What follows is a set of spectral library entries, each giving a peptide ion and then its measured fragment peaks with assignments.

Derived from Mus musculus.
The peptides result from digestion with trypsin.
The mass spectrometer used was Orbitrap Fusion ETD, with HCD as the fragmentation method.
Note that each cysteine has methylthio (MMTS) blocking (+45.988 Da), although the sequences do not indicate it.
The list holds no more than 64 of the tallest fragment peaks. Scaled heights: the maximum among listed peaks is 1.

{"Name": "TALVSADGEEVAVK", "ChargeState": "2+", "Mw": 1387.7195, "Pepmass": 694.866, "data": [[120.080, 0.13], [129.101, 0.34, "y(1)-H2O"], [136.075, 0.23], [145.096, 0.25, "a(2)"], [147.112, 0.26, "y(1)"], [158.092, 0.17], [159.091, 0.17], [170.059, 0.19], [173.091, 0.53, "b(2)"], [173.566, 0.30], [173.585, 0.68], [175.118, 0.50], [185.164, 0.35], [187.106, 0.17], [213.158, 0.11], [216.100, 0.16], [218.149, 0.14], [241.154, 0.15], [246.180, 0.14, "y(2)"], [253.093, 0.13], [278.113, 0.11], [286.175, 0.72, "b(3)"], [288.202, 0.55], [305.182, 0.11], [324.145, 0.30], [407.157, 0.12], [431.192, 0.38], [449.203, 0.18], [468.243, 0.12], [520.242, 0.12], [567.776, 0.12], [579.237, 0.16], [579.335, 0.12], [581.262, 0.26], [630.308, 0.13], [645.820, 0.12], [676.356, 0.13], [677.323, 0.45], [689.319, 0.12], [701.322, 0.24], [731.387, 0.22, "y(7)"], [755.413, 0.21], [759.316, 0.14], [760.366, 0.11], [841.406, 0.12], [846.418, 0.25, "y(8)"], [870.443, 0.21], [873.373, 0.28], [917.450, 0.27, "y(9)"], [928.451, 0.25], [934.920, 0.11], [944.409, 0.25], [982.542, 0.11], [998.490, 0.18], [999.486, 0.26], [1004.485, 1.00, "y(10)"], [1055.461, 0.11], [1065.510, 0.36], [1072.457, 0.22], [1103.550, 0.37, "y(11)"], [1104.525, 0.38], [1134.563, 0.16], [1202.553, 0.11], [1216.626, 0.13, "y(12)"]]}
P(correct): 0.99

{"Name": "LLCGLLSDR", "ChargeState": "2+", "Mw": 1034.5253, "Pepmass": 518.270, "data": [[120.081, 0.06], [129.103, 0.03], [130.065, 0.01], [130.086, 0.02], [136.076, 0.04], [143.118, 0.02], [147.113, 0.03], [158.093, 0.02, "y(1)-NH3"], [161.129, 0.02], [173.129, 0.03, "internal-LS-CO"], [173.568, 0.04], [173.587, 0.06], [175.119, 0.17, "y(1)"], [187.144, 0.01], [199.110, 0.01], [199.181, 0.42, "a(2)"], [199.202, 0.02], [201.124, 0.03, "internal-LS"], [215.139, 0.01], [227.176, 0.14, "b(2)"], [233.166, 0.01], [235.094, 0.02], [240.132, 0.01], [240.175, 0.01], [243.135, 0.01], [251.151, 0.01], [267.243, 0.02], [274.217, 0.01], [275.089, 0.02], [288.204, 0.02], [290.147, 0.01, "y(2)"], [310.586, 0.01], [320.111, 0.08, "internal-LCG"], [360.153, 0.03, "y(3)-NH3"], [377.180, 0.08, "y(3)"], [387.734, 0.01], [405.200, 0.02, "a(4)"], [433.197, 0.02, "b(4)"], [438.116, 0.01], [490.263, 0.13, "y(4)"], [546.279, 0.01, "b(5)"], [548.360, 0.02], [591.257, 0.01], [603.347, 0.06, "y(5)"], [660.371, 0.24, "y(6)"], [729.396, 0.03], [774.455, 0.02], [791.355, 0.02, "y(7)-H2O"], [792.346, 0.02, "y(7)-NH3"], [809.367, 1.00, "y(7)"], [922.449, 0.14, "y(8)"]]}
P(correct): 0.99

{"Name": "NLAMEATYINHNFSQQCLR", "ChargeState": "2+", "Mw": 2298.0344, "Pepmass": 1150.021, "data": [[173.566, 0.32], [173.585, 0.83], [175.119, 0.33, "y(1)"], [197.128, 0.21], [199.107, 0.19], [200.139, 0.30, "a(2)"], [228.134, 0.61, "b(2)"], [298.177, 0.51], [299.172, 0.80, "b(3)"], [397.245, 0.30], [437.288, 0.28], [447.275, 0.19], [465.284, 0.31], [526.289, 0.26], [559.258, 0.20, "b(5)"], [583.312, 0.20], [690.350, 0.20], [696.400, 0.22], [719.328, 0.30], [780.359, 0.20, "y(6)"], [818.401, 0.32], [834.391, 0.24], [877.396, 0.18], [900.535, 0.34], [927.426, 0.39, "y(7)"], [928.416, 0.20], [938.470, 0.33], [1001.492, 0.41], [1003.460, 0.32], [1036.483, 0.20], [1036.972, 0.31], [1041.468, 0.68, "y(8)"], [1084.502, 0.31, "y(18)-NH3^2"], [1086.502, 0.98], [1109.559, 0.23], [1118.585, 0.28], [1119.088, 0.44], [1122.548, 0.32], [1128.078, 0.19], [1128.601, 0.33], [1129.629, 0.19], [1132.577, 0.60], [1133.020, 0.22], [1133.539, 0.43], [1134.527, 0.20], [1141.080, 0.36], [1141.566, 0.88], [1142.542, 0.32], [1178.528, 0.51, "y(9)"], [1292.570, 1.00, "y(10)"], [1294.556, 0.21], [1298.691, 0.20], [1362.708, 0.22], [1373.697, 0.57], [1405.659, 0.50, "y(11)"], [1502.751, 0.32], [1568.719, 0.36, "y(12)"], [1603.786, 0.45], [1669.766, 0.39, "y(13)"], [1740.801, 0.23, "y(14)"], [1773.901, 0.46], [1835.911, 0.25], [1870.850, 0.20], [1902.928, 0.32]]}
P(correct): 0.99

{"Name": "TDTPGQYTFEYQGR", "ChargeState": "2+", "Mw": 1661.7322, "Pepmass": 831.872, "data": [[129.066, 0.03], [136.075, 0.03, "immonium Y"], [155.081, 0.05, "internal-PG"], [171.076, 0.04], [171.112, 0.02, "internal-TP-CO"], [172.107, 0.07], [173.567, 0.05], [173.586, 0.10], [175.118, 0.05, "y(1)"], [181.097, 0.03, "internal-TP-H2O"], [186.087, 0.03, "internal-GQ"], [189.086, 0.06, "a(2)"], [199.107, 0.04, "internal-TP"], [217.081, 0.32, "b(2)"], [232.140, 0.09, "y(2)"], [238.118, 0.07], [255.144, 0.08], [264.134, 0.03, "internal-QY-CO"], [272.124, 0.03], [283.139, 0.40, "internal-PGQ"], [292.128, 0.02, "internal-QY"], [300.119, 0.03, "b(3)-H2O"], [318.130, 0.07, "b(3)"], [349.150, 0.04, "internal-GQY"], [360.199, 0.11, "y(3)"], [366.176, 0.03], [384.187, 0.06, "internal-TPGQ"], [418.209, 0.07], [436.181, 0.03], [446.203, 0.11, "internal-PGQY"], [512.212, 0.04], [523.262, 0.34, "y(4)"], [529.242, 0.08], [547.249, 0.04, "internal-PGQYT"], [564.242, 0.02], [582.253, 0.05, "b(6)-H2O"], [587.271, 0.05, "y(9)-H2O^2"], [634.293, 0.03, "y(5)-H2O"], [652.305, 0.26, "y(5)"], [664.305, 0.08, "y(11)-H2O^2"], [664.804, 0.19, "y(11)-NH3^2"], [673.313, 0.47, "y(11)^2"], [714.832, 0.11, "y(12)-H2O^2"], [723.839, 0.14, "y(12)^2"], [745.316, 0.04, "b(7)-H2O"], [763.333, 0.03, "b(7)"], [799.374, 0.51, "y(6)"], [801.360, 0.03], [805.353, 0.03], [823.366, 0.04, "parent-NH3^2"], [882.406, 0.03, "y(7)-H2O"], [900.422, 0.85, "y(7)"], [1019.466, 0.03], [1045.482, 0.05, "y(8)-H2O"], [1046.475, 0.05], [1063.487, 1.00, "y(8)"], [1173.539, 0.02, "y(9)-H2O"], [1174.519, 0.08, "y(9)-NH3"], [1191.545, 0.26, "y(9)"], [1231.546, 0.10, "y(10)-NH3"], [1248.569, 0.55, "y(10)"], [1328.603, 0.06, "y(11)-NH3"], [1345.621, 0.61, "y(11)"], [1446.650, 0.03]]}
P(correct): 0.99

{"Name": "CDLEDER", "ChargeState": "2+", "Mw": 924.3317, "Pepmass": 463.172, "data": [[120.081, 0.37], [122.009, 0.17, "a(1)"], [129.102, 0.95], [130.086, 0.57], [136.075, 0.32], [147.113, 0.74], [155.081, 0.10], [155.118, 0.35], [158.092, 0.17, "y(1)-NH3"], [169.097, 0.11], [173.129, 0.11], [173.570, 0.31], [173.589, 0.16], [175.053, 0.14], [175.119, 0.94, "y(1)"], [185.165, 0.10], [187.144, 0.18], [195.088, 0.11], [197.128, 0.10], [201.123, 0.24], [203.121, 0.32], [207.113, 0.21], [219.025, 0.21], [221.128, 0.12], [235.118, 0.09], [237.036, 0.13, "a(2)"], [241.646, 0.22], [249.160, 0.10], [251.150, 0.10], [260.197, 0.25], [265.031, 0.19, "b(2)"], [267.111, 0.10], [304.162, 0.97, "y(2)"], [308.172, 0.16], [324.130, 0.10], [345.224, 0.33], [404.221, 0.17], [419.191, 0.28, "y(3)"], [421.257, 0.10], [430.303, 0.19], [445.214, 0.10], [482.284, 0.50], [485.346, 0.10], [497.146, 0.14], [526.175, 0.14], [530.224, 0.10, "y(4)-H2O"], [548.233, 0.53, "y(4)"], [554.167, 1.00], [565.310, 0.31], [567.360, 0.18], [586.334, 0.12], [595.368, 0.17], [639.256, 0.33], [657.370, 0.10], [661.318, 0.57, "y(5)"], [667.251, 0.60], [694.352, 0.52], [696.379, 0.11], [710.393, 0.13], [751.378, 0.11], [752.375, 0.12], [776.344, 0.18, "y(6)"], [780.342, 0.11], [825.400, 0.24]]}
P(correct): 0.99